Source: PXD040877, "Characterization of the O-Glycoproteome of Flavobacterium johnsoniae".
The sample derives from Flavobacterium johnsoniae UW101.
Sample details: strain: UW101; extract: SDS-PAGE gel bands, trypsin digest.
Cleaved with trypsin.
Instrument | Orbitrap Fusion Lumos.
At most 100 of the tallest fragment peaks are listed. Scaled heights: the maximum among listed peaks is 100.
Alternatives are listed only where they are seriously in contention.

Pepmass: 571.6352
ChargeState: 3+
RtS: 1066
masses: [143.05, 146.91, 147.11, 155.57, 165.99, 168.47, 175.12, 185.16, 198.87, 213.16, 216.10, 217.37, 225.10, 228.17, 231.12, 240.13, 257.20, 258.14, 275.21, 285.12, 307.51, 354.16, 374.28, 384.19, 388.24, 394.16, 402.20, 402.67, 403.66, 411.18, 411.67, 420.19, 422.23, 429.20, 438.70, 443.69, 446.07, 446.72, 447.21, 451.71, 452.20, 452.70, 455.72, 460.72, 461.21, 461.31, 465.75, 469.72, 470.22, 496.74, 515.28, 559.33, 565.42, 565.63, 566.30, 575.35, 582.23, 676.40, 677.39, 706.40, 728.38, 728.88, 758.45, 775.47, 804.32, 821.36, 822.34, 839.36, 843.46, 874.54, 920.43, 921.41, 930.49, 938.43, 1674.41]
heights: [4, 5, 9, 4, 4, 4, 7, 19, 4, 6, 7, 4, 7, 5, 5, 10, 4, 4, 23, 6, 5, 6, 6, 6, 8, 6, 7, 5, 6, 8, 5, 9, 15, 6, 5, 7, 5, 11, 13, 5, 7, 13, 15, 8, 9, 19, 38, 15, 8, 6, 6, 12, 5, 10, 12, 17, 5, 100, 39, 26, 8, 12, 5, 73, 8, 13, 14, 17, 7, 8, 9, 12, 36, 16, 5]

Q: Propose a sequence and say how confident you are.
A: EKHNESNVVTNSVKK - near certain

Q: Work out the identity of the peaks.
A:
147.11  y1+
216.10  internal-TN
228.17  internal-VK
240.13  b2-H2O+
257.20  y2-H2O+
258.14  b2+
275.21  y2+
354.16  b6-H2O++
374.28  y3+
388.24  y7++
402.20  internal-VTNS
411.18  b7-H2O++
411.67  b7-NH3++
420.19  b7++
460.72  b8-H2O++
461.21  b8-NH3++
461.31  y4+
469.72  b8++
565.63  p-H2O+++
575.35  y5+
676.40  y6+
728.38  y13++
728.88  y13++ iso1
775.47  y7+
821.36  b7-H2O+
822.34  b7-NH3+
839.36  b7+
874.54  y8+
920.43  b8-H2O+
921.41  b8-NH3+
938.43  b8+

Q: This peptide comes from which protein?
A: Uncharacterized protein (Fjoh_0601, A5FMD1), residues 1226 to 1240.

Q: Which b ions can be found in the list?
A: b2, b7 and b8.

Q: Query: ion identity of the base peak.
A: Ion y6+ is the peak at m/z 676.40: the last 6 residues (TNSVKK), charge 1+.

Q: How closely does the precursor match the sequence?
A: Theoretical m/z 571.6357; mass error -0.9 ppm.